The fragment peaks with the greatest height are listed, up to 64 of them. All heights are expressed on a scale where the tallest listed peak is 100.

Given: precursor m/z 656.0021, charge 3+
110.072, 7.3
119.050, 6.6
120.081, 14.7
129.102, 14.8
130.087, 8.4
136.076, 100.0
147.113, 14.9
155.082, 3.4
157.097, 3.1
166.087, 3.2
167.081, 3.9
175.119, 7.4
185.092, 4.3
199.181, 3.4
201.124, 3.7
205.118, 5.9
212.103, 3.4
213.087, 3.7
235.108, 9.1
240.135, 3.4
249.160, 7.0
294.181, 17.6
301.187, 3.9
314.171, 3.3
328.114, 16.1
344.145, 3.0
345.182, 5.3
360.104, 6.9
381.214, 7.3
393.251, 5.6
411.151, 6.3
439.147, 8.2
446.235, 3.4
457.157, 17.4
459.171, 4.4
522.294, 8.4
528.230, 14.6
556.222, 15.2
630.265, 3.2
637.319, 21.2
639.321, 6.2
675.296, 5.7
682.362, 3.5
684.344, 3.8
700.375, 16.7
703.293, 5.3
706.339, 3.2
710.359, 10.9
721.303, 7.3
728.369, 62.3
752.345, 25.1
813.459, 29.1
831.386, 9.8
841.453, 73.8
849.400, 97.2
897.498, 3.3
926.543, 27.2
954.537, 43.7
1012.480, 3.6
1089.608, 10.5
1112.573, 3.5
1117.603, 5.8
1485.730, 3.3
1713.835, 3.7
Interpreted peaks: 147.113: y1; 294.181: y2; 393.251: y3; 522.294: y4; 637.319: y5; 752.345: y6; 849.400: y7; 728.369: b7; 841.453: b8; 954.537: b9; 1117.603: b10; 129.102: y1-H2O; 130.087: y1-NH3; 831.386: y7-H2O; 639.321: b6-H2O; 710.359: b7-H2O; 700.375: a7; 813.459: a8; 926.543: a9; 1089.608: a10; 185.092: int. PN[+0.9840]-CO; 212.103: int. PN; 213.087: int. PN[+0.9840]; 328.114: int. PN[+0.9840]D; 344.145: int. DEV; 360.104: int. N[+0.9840]DE; 457.157: int. PN[+0.9840]DE; 459.171: int. N[+0.9840]DEV; 556.222: int. PN[+0.9840]DEV; 703.293: int. PN[+0.9840]DEVF; 120.081: F immonium; 136.076: Y immonium
Candidate: TSRPNTAILYPN[+0.9840]DEVFK
Reliability: 0.99
Molecular formula: C88H136N22O29
Error: +0.1 ppm
Bonds covered: 10 of 16
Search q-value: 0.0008
Measured neutral mass: 1964.984 Da
Order not shown by the fragments: T1-A7

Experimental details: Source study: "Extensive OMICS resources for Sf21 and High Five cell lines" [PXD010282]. Species listed for the study: Spodoptera frugiperda and Trichoplusia ni. Sample details: strain: Sf21; material: cells; extract: tryptic peptides, high pH reversed-phase prefractionated; method: MaxQuant Andromeda peak list, HCD FTMS. The proteins were cleaved with trypsin. The software merged each recognised isotope cluster into one peak at charge 1.